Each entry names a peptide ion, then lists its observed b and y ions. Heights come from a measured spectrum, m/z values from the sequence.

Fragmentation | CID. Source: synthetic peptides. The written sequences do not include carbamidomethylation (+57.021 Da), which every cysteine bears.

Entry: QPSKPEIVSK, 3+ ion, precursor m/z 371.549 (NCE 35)
(147.11,2) [y1]
(167.11,3) [y3²⁺]
(223.65,5) [y4²⁺]
(226.12,1) [b2]
(234.14,5) [y2]
(288.17,1) [y5²⁺]
(313.15,1) [b3]
(333.21,24) [y3]
(334.17,4) [b6²⁺]
(336.70,100) [y6²⁺]
(390.72,1) [b7²⁺]
(400.75,14) [y7²⁺]
(440.25,1) [b8²⁺]
(441.25,1) [b4]
(444.26,27) [y8²⁺]
(446.30,9) [y4]
(483.77,4) [b9²⁺]
(492.79,1) [y9²⁺]
(575.34,1) [y5]
(672.39,1) [y6]

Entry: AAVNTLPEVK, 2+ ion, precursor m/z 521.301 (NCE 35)
(147.11,1) [y1]
(242.15,13) [b3]
(246.18,9) [y2]
(356.19,7) [b4]
(375.22,2) [y3]
(400.73,2) [y7²⁺]
(450.26,76) [y8²⁺]
(457.24,14) [b5]
(472.28,100) [y4]
(485.78,4) [y9²⁺]
(570.32,41) [b6]
(585.36,37) [y5]
(667.38,2) [b7]
(686.41,34) [y6]
(796.42,5) [b8]
(800.45,68) [y7]
(895.49,10) [b9]
(899.52,14) [y8]
(970.56,1) [y9]

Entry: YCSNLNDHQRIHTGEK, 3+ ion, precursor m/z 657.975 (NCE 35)
(217.62,1) [y4²⁺]
(276.16,1) [y2]
(286.15,1) [y5²⁺]
(324.10,8) [b2]
(333.18,1) [y3]
(411.13,1) [b3]
(420.74,1) [y7²⁺]
(434.22,1) [y4]
(484.77,2) [y8²⁺]
(502.70,1) [b8²⁺]
(525.18,1) [b4]
(553.30,12) [y9²⁺]
(571.28,2) [y5]
(610.81,3) [y10²⁺]
(638.26,4) [b5]
(667.83,4) [y11²⁺]
(684.37,1) [y6]
(724.37,5) [y12²⁺]
(752.30,2) [b6]
(781.40,12) [y13²⁺]
(824.91,100) [y14²⁺]
(840.47,1) [y7]
(848.88,1) [b14²⁺]
(867.33,2) [b7]
(904.93,17) [y15²⁺]
(913.41,8) [b15²⁺]
(968.53,1) [y8]
(1004.39,1) [b8]
(1105.59,1) [y9]
(1132.45,1) [b9]
(1220.61,1) [y10]
(1334.66,1) [y11]
(1401.63,1) [b11]

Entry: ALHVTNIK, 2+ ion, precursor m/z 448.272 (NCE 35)
(147.11,2) [y1]
(185.13,1) [b2]
(211.13,1) [b4²⁺]
(238.15,1) [y4²⁺]
(260.20,1) [y2]
(287.68,1) [y5²⁺]
(322.19,13) [b3]
(356.21,100) [y6²⁺]
(374.24,1) [y3]
(375.22,1) [b7²⁺]
(412.75,5) [y7²⁺]
(421.26,5) [b4]
(475.29,10) [y4]
(522.30,1) [b5]
(574.36,23) [y5]
(636.35,1) [b6]
(711.41,9) [y6]
(749.43,4) [b7]
(824.50,1) [y7]

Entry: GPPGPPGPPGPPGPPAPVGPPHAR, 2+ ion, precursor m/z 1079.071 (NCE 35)
(309.16,1) [b4]
(383.21,1) [y3]
(406.21,2) [b5]
(480.27,1) [y4]
(503.26,5) [b6]
(560.28,12) [b7]
(577.32,8) [y5]
(625.34,1) [y13²⁺]
(634.34,13) [y6]
(657.34,6) [b8]
(673.87,7) [y14²⁺]
(702.38,3) [y15²⁺]
(733.41,1) [y7]
(750.91,3) [y16²⁺]
(754.39,5) [b9]
(799.43,27) [y17²⁺]
(811.41,20) [b10]
(827.94,29) [y18²⁺]
(830.46,30) [y8]
(876.47,8) [y19²⁺]
(901.50,2) [y9]
(908.46,3) [b11]
(925.00,100) [y20²⁺]
(953.51,27) [y21²⁺]
(956.50,2) [b22²⁺]
(992.02,6) [b23²⁺]
(998.55,6) [y10]
(1002.03,75) [y22²⁺]
(1005.52,5) [b12]
(1050.56,19) [y23²⁺]
(1062.54,10) [b13]
(1095.61,23) [y11]
(1152.63,11) [y12]
(1159.59,1) [b14]
(1249.68,14) [y13]
(1256.64,1) [b15]
(1327.68,20) [b16]
(1346.73,39) [y14]
(1403.75,11) [y15]
(1424.73,1) [b17]
(1500.81,21) [y16]
(1523.80,14) [b18]
(1580.82,10) [b19]
(1597.86,28) [y17]
(1654.88,8) [y18]
(1677.87,1) [b20]
(1751.93,19) [y19]
(1774.93,1) [b21]
(1848.99,2) [y20]
(1906.01,16) [y21]
(1911.99,4) [b22]
(1983.02,10) [b23]

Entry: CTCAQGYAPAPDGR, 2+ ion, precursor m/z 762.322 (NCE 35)
(232.14,6) [y2]
(262.09,1) [b2]
(342.18,1) [y7²⁺]
(347.17,1) [y3]
(422.12,3) [b3]
(444.22,31) [y4]
(452.22,1) [y9²⁺]
(493.15,5) [b4]
(515.26,3) [y5]
(516.25,1) [y10²⁺]
(551.77,1) [y11²⁺]
(612.31,100) [y6]
(621.21,11) [b5]
(631.78,3) [y12²⁺]
(678.23,3) [b6]
(682.31,1) [y13²⁺]
(683.35,53) [y7]
(841.30,20) [b7]
(846.41,8) [y8]
(903.43,32) [y9]
(912.33,40) [b8]
(1009.39,2) [b9]
(1031.49,10) [y10]
(1080.42,25) [b10]
(1102.53,6) [y11]
(1177.48,1) [b11]
(1262.56,4) [y12]
(1292.50,3) [b12]
(1349.52,1) [b13]
(1363.61,1) [y13]

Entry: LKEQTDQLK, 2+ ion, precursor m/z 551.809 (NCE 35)
(242.19,15) [b2]
(250.15,1) [b4²⁺]
(252.14,1) [y4²⁺]
(260.20,2) [y2]
(300.67,1) [b5²⁺]
(371.23,18) [b3]
(388.26,11) [y3]
(422.21,1) [b7²⁺]
(431.22,1) [y7²⁺]
(478.76,1) [b8²⁺]
(495.27,45) [y8²⁺]
(499.29,3) [b4]
(503.28,13) [y4]
(600.34,2) [b5]
(604.33,13) [y5]
(715.36,25) [b6]
(732.39,21) [y6]
(843.42,20) [b7]
(861.43,100) [y7]
(956.50,11) [b8]
(989.53,1) [y8]

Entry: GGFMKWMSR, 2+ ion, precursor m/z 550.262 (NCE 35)
(175.12,3) [y1]
(262.12,31) [b3]
(262.15,31) [y2]
(290.14,1) [y4²⁺]
(354.17,5) [b6²⁺]
(354.19,5) [y5²⁺]
(393.16,25) [b4]
(393.19,25) [y3]
(419.69,12) [b7²⁺]
(419.71,12) [y6²⁺]
(463.21,1) [b8²⁺]
(493.24,20) [y7²⁺]
(521.75,9) [y8²⁺]
(579.27,100) [y4]
(707.33,58) [b6]
(707.37,58) [y5]
(838.37,22) [b7]
(838.41,22) [y6]
(925.41,4) [b8]
(985.47,1) [y7]
(1042.50,1) [y8]

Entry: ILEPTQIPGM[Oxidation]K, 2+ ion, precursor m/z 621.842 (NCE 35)
(227.18,22) [b2]
(281.16,1) [y5²⁺]
(294.15,1) [y2]
(345.19,1) [y6²⁺]
(351.17,2) [y3]
(356.22,25) [b3]
(395.71,2) [y7²⁺]
(444.24,15) [y8²⁺]
(448.22,70) [y4]
(508.76,36) [y9²⁺]
(554.32,3) [b5]
(561.31,11) [y5]
(565.30,6) [y10²⁺]
(682.38,6) [b6]
(689.37,2) [y6]
(790.41,3) [y7]
(795.46,36) [b7]
(887.47,100) [y8]
(892.51,1) [b8]
(949.54,1) [b9]
(1016.51,26) [y9]
(1096.57,2) [b10]
(1129.59,1) [y10]

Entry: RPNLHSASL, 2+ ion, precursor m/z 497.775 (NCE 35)
(219.13,15) [y2]
(241.15,1) [b4²⁺]
(254.16,5) [b2]
(290.17,2) [y3]
(309.68,17) [b5²⁺]
(314.18,1) [y6²⁺]
(353.19,38) [b6²⁺]
(368.20,1) [b3]
(371.20,4) [y7²⁺]
(377.20,5) [y4]
(388.71,52) [b7²⁺]
(419.72,1) [y8²⁺]
(432.23,100) [b8²⁺]
(481.29,14) [b4]
(514.26,5) [y5]
(618.35,38) [b5]
(627.35,1) [y6]
(705.38,10) [b6]
(741.39,3) [y7]
(776.42,15) [b7]
(838.44,2) [y8]
(863.45,1) [b8]

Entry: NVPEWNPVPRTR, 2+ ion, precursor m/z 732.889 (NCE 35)
(214.12,1) [b2]
(276.17,2) [y2]
(311.17,1) [b3]
(363.22,3) [y6²⁺]
(420.25,2) [y7²⁺]
(432.27,1) [y3]
(440.21,1) [b4]
(513.29,27) [y8²⁺]
(529.32,12) [y4]
(577.81,1) [y9²⁺]
(595.31,2) [b10²⁺]
(626.29,100) [b5]
(626.33,100) [y10²⁺]
(628.39,2) [y5]
(645.83,1) [b11²⁺]
(675.87,9) [y11²⁺]
(725.44,20) [y6]
(740.34,1) [b6]
(837.39,1) [b7]
(839.48,7) [y7]
(936.46,2) [b8]
(1025.56,4) [y8]
(1033.51,1) [b9]
(1154.61,2) [y9]
(1189.61,2) [b10]
(1251.66,9) [y10]
(1290.66,5) [b11]
(1350.73,1) [y11]